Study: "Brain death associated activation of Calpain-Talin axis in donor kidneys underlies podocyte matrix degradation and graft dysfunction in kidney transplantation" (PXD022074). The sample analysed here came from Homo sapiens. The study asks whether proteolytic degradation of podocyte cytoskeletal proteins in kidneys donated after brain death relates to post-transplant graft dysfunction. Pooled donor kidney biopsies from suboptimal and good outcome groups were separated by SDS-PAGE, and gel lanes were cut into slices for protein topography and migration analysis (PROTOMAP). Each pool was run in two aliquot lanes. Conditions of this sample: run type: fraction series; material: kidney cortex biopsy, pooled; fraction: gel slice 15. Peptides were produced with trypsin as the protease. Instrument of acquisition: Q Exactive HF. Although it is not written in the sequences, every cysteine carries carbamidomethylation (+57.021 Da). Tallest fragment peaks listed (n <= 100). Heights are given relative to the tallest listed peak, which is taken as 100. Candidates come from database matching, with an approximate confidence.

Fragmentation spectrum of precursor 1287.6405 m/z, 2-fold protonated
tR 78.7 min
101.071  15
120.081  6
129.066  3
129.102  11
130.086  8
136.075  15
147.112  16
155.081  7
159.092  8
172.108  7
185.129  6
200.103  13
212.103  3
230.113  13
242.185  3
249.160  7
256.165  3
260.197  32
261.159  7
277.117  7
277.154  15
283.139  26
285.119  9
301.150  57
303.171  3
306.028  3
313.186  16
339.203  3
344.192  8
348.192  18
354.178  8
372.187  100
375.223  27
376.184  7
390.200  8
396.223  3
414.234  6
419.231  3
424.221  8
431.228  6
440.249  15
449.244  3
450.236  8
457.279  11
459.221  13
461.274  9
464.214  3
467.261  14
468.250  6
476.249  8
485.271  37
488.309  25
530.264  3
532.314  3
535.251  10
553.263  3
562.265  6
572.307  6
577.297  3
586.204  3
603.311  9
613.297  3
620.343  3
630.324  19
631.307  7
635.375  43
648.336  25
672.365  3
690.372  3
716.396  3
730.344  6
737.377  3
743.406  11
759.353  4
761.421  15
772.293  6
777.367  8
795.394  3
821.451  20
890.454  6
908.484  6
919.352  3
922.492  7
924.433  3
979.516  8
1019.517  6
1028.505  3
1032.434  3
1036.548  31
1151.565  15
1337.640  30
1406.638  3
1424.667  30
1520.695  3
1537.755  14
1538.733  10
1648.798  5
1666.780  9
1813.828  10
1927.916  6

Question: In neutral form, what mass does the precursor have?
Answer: Multiplying (m/z − 1.00728) by 2 gives a neutral mass of 2573.266 Da.

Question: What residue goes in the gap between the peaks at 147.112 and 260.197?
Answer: Observed 113.085, residue mass 113.084, matched to leucine or isoleucine (L/I).

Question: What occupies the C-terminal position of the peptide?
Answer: The residue is lysine (K).

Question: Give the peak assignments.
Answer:
101.071: immonium Q
120.081: immonium F
129.102: y1-H2O
130.086: y1-NH3
136.075: immonium Y
147.112: y1
155.081: b2-H2O
159.092: immonium W
172.108: QA-CO internal
185.129: AI internal
200.103: QA internal
212.103: TQ-H2O internal
230.113: TQ internal
242.185: y2-H2O
249.160: IY-CO internal
260.197: y2
261.159: LF internal
277.117: FE internal
277.154: IY internal
283.139: b3-H2O
301.150: b3
313.186: QAI internal
344.192: a4
348.192: AIY internal
354.178: b4-H2O
372.187: b4
375.223: y3
376.184: FLD internal
390.200: LFE internal
414.234: TQAI internal
424.221: YLF internal
457.279: a5
461.274: AIYL internal
467.261: b5-H2O
468.250: b5-NH3
476.249: QAIY internal
485.271: b5
488.309: y4
553.263: YLFE internal
562.265: WFLD internal
620.343: a6
630.324: b6-H2O
631.307: b6-NH3
635.375: y5
648.336: b6
743.406: b7-H2O
761.421: b7
821.451: y6
908.484: b8
922.492: y7
979.516: y8
1019.517: b9-H2O
1036.548: y9
1151.565: y10
1337.640: y12
1406.638: y13-H2O
1424.667: y13
1537.755: y14
1538.733: b14
1648.798: y15-H2O
1666.780: y15

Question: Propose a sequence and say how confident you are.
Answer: ATQAIYLFELSGEDGGTWFLDLK
ID confidence: 0.99

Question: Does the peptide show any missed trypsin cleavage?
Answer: Count: 0.